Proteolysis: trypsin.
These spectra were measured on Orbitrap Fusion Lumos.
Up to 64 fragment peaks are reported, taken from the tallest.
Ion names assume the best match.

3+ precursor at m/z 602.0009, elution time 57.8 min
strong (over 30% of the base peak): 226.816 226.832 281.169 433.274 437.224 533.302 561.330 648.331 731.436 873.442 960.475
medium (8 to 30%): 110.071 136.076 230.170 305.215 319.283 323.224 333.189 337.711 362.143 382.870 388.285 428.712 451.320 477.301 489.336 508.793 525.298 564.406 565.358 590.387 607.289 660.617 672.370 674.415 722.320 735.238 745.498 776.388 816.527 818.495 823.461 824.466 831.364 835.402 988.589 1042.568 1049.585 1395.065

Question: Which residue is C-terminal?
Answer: The residue is arginine (R).

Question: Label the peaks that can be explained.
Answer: 305.22 -> whole tag, 333.19 -> y(3), 428.71 -> y(8)-NH3++, 433.27 -> b(1), 437.22 -> y(8)++, 533.30 -> y(5), 561.33 -> b(2), 648.33 -> y(6), 674.42 -> b(3), 731.44 -> b(4), 776.39 -> y(7), 873.44 -> y(8), 960.48 -> y(9)

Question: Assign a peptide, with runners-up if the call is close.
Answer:
  (+304.21)-QQLGLSPQDSLGTR (confidence 0.99)

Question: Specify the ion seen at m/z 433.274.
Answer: Assignment for m/z 433.274: b(1), i.e. the first residue (Q), charge 1+.

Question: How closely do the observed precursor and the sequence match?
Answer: The m/z should be 602.0010 in theory, so the error is -0.1 ppm.